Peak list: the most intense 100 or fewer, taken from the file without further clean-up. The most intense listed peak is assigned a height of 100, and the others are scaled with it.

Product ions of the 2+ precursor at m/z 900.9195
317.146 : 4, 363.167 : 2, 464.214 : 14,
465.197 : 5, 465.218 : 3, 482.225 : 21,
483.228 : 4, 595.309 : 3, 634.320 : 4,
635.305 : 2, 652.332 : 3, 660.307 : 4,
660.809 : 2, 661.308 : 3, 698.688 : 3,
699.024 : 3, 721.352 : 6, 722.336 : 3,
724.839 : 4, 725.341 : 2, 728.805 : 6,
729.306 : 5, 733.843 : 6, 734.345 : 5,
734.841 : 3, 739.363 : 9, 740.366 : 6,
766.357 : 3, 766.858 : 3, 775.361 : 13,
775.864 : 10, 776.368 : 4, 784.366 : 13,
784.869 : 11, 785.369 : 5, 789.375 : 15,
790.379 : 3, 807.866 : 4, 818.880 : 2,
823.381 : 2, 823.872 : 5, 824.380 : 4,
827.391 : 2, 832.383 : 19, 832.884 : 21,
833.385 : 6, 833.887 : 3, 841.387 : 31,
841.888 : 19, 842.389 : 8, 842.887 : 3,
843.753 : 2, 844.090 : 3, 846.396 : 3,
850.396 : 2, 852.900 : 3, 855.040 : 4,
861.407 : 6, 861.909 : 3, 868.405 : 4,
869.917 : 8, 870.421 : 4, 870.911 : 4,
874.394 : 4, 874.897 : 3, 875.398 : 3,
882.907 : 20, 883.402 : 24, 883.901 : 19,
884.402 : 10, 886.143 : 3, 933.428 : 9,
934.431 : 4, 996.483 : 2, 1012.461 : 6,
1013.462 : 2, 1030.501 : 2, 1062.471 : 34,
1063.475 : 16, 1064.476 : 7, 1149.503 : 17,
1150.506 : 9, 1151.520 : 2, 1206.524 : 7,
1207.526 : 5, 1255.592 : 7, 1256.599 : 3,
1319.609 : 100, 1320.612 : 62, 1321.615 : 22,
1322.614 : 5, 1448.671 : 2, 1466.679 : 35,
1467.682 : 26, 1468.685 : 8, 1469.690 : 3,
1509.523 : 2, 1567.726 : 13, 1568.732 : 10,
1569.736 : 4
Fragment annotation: y3-H2O (317.146), internal FTN (363.167), y4-H2O (464.214), y4-NH3 (465.197), y4-H2O isotope (465.218), y4 (482.225), y4 isotope (483.228), y5 (595.309), y6-H2O (634.320), y6-NH3 (635.305), y6 (652.332), b13^2+ (660.307), b13^2+ isotope (660.809), b13^2+ 2nd isotope (661.308), y7-H2O (721.352), y7-NH3 (722.336), b14-H2O^2+ (724.839), b14-H2O^2+ isotope (725.341), b14^2+ (733.843), b14^2+ isotope (734.345), b14^2+ 2nd isotope (734.841), y7 (739.363), y7 isotope (740.366), b15-H2O^2+ (775.361), b15-H2O^2+ isotope (775.864), b15-H2O^2+ 2nd isotope (776.368), b15^2+ (784.366), b15^2+ isotope (784.869), b15^2+ 2nd isotope (785.369), b7 (789.375), b7 isotope (790.379), y15^2+ (807.866), b16-H2O^2+ (832.383), b16-H2O^2+ isotope (832.884), b16-H2O^2+ 2nd isotope (833.385), b16-H2O^2+ 3rd isotope (833.887), b16^2+ (841.387), b16^2+ isotope (841.888), b16^2+ 2nd isotope (842.389), b16^2+ 3rd isotope (842.887), b8 (846.396), y8-H2O (850.396), y8 (868.405), b9 (933.428), b9 isotope (934.431), y10 (1012.461), y10 isotope (1013.462), b10 (1062.471), b10 isotope (1063.475), b10 2nd isotope (1064.476), b11 (1149.503), b11 isotope (1150.506), b12 (1206.524), b12 isotope (1207.526), y12 (1255.592), y12 isotope (1256.599), b13 (1319.609), b13 isotope (1320.612), b13 2nd isotope (1321.615), b13 3rd isotope (1322.614), b14-H2O (1448.671), b14 (1466.679), b14 isotope (1467.682), b14 2nd isotope (1468.685), b14 3rd isotope (1469.690), b15 (1567.726), b15 isotope (1568.732), b15 2nd isotope (1569.736)
Candidate sequences:
- VSETESRGSESGIFTNT [99%]
Modifications: none; Calculated monoisotopic mass: 1799.8174 Da; Precursor mass error: +3.9 ppm; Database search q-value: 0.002; Protein match: Fibrinogen alpha chain (FGA, P02671); Measured neutral mass: 1799.824 Da

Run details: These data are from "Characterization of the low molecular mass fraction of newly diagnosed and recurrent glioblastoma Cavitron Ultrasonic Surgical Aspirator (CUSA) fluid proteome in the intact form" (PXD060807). Sample organism: Homo sapiens. Sample details: material: CUSA fluid from tumor core; clinical group: newly diagnosed glioblastoma; extract: <10 kDa filtrate, intact peptides (FASP); pooling: pooled across patients. Protease digestion: not performed. Tandem mass spectra were obtained on LTQ Orbitrap Elite.